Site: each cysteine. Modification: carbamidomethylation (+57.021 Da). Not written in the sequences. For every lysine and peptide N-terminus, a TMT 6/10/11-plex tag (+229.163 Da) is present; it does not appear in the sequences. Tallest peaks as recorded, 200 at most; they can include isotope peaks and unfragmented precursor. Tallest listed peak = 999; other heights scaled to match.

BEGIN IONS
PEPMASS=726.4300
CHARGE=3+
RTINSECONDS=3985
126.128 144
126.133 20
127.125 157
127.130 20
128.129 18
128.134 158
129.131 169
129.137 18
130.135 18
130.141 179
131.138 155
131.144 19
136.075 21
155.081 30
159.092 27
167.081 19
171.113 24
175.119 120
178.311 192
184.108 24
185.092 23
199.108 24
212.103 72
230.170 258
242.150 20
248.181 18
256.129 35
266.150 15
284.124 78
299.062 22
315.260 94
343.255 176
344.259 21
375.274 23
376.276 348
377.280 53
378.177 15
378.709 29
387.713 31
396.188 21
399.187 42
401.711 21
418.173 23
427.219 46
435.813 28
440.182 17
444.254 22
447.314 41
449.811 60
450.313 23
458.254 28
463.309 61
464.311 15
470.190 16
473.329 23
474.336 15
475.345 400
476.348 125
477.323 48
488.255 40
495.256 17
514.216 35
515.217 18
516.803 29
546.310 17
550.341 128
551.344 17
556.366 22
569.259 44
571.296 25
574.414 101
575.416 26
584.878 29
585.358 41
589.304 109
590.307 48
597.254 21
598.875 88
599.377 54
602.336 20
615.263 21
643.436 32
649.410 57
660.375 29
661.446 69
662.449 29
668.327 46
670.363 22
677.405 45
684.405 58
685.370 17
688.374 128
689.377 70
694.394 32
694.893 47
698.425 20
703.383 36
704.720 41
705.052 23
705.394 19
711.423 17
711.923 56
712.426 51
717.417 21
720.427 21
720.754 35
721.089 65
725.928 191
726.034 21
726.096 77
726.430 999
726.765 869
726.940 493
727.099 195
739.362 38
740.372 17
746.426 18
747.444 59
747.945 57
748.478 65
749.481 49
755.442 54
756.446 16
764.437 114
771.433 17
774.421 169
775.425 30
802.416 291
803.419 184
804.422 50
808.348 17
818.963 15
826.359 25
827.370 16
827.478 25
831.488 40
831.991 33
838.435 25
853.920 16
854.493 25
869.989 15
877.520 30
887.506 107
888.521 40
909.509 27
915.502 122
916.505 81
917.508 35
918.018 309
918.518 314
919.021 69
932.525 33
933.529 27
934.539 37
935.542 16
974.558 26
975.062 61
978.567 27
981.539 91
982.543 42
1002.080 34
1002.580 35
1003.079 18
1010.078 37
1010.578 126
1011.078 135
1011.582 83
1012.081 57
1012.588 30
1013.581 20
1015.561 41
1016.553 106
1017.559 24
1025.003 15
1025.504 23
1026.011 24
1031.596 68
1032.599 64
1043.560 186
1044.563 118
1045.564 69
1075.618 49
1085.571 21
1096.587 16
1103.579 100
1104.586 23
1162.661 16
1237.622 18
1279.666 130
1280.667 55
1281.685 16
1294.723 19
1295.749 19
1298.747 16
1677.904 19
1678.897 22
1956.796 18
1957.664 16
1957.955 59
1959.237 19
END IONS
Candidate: LPTKPSNPEAPALLDR - high, 90%
Modified residues: only the fixed ones
Calculated monoisotopic mass: 2176.2621 Da
Mass error: +2.8 ppm
Cleavages seen: 8 of 15
Protein: Indole glucosinolate O-methyltransferase 5 (IGMT5, Q9SRD4)
Position in protein: 68-83
Organism: Arabidopsis thaliana
Assignments: tag reporter 126.128, tag reporter 126.133, tag reporter 127.125, tag reporter 127.130, tag reporter 128.129, tag reporter 128.134, tag reporter 129.131, tag reporter 129.137, tag reporter 130.135, tag reporter 130.141, tag reporter 131.138, tag reporter 131.144, y1 175.119, tag ion 230.170, a1 315.260, b1 343.255, b1 isotope 344.259, int(PSNP) 396.188, b4++ 449.811, b4++ isotope 450.313, y13+++ 546.310, int(PTK) 556.366, b7++ 598.875, b7++ isotope 599.377, y6 684.405, b9++ 711.923, b9++ isotope 712.426, parent-H2O+++ 720.427, parent-NH3+++ 720.754, parent-NH3+++ isotope 721.089, parent+++ 726.430, parent+++ isotope 726.765, parent+++ 2nd isotope 727.099, b10++ 747.444, b10++ isotope 747.945, y7 755.442, y7 isotope 756.446, y13++ 818.963, b12++ 831.488, b12++ isotope 831.991, int(PTKPSN) 854.493, y15-NH3++ 909.509, y15++ 918.018, y15++ isotope 918.518, y15++ 2nd isotope 919.021, y9 981.539, y9 isotope 982.543, b15++ 1002.080, b15++ isotope 1002.580, b15++ 2nd isotope 1003.079, y12 1279.666, y12 isotope 1280.667
Another precursor seems to contribute: VSGETAIESPTIDVSSK, charge 3, m/z 726.74; its peaks: y1 376.276, y2 463.309, y3 550.341, b4 602.336, y4 649.410, b5 703.383, y5 764.437, b6 774.421, y6 877.520, b7 887.506, y7 978.567, b8 1016.553, y8 1075.618, b9 1103.579, y9 1162.661

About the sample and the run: Source species: Arabidopsis thaliana. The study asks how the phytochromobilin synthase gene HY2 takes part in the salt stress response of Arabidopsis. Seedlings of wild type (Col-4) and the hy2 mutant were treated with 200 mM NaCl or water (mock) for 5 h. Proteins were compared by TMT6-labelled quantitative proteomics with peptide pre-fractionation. Sample conditions: strain: Col-4; material: seedlings; genotype: wild type; medium: half-strength Murashige and Skoog, 1% sucrose, agar; fraction: 5. Enzyme: trypsin. Fragment spectra were generated by HCD and measured on Orbitrap Fusion Lumos.